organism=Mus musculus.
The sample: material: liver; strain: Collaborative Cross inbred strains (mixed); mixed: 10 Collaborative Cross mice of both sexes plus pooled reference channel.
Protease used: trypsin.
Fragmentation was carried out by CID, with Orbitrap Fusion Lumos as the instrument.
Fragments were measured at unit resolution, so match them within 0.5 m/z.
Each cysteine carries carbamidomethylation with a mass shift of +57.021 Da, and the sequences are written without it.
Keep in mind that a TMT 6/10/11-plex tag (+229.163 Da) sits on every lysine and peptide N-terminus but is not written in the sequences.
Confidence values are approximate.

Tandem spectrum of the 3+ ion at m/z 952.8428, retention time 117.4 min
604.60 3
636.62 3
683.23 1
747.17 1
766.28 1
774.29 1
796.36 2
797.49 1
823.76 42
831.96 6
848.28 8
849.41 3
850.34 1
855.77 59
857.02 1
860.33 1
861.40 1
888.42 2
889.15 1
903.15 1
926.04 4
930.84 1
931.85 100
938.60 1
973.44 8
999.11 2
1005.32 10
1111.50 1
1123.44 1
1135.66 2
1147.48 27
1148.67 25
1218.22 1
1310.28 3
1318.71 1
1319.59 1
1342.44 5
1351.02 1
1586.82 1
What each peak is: 848.28 y7 | 1147.48 y10 | 636.62 b9²⁺ | 855.77 b13²⁺ | 1005.32 b16²⁺ | 849.41 y7+i
Candidate: EM[Oxidation]IQLPGTRPILDPSDFLGLQDR (strong)
PTMs: oxidation on M2
Molecular formula: C123[13C]4H207N32[15N]O39S
Theoretical neutral mass: 2855.5054 Da
Mass error: +0.4 ppm
Backbone bonds with an ion: 3 of 22
Observed mass: 2855.507 Da
Residues the ladder does not order: E1-R9, P10-D13, P14-D16, F17-R23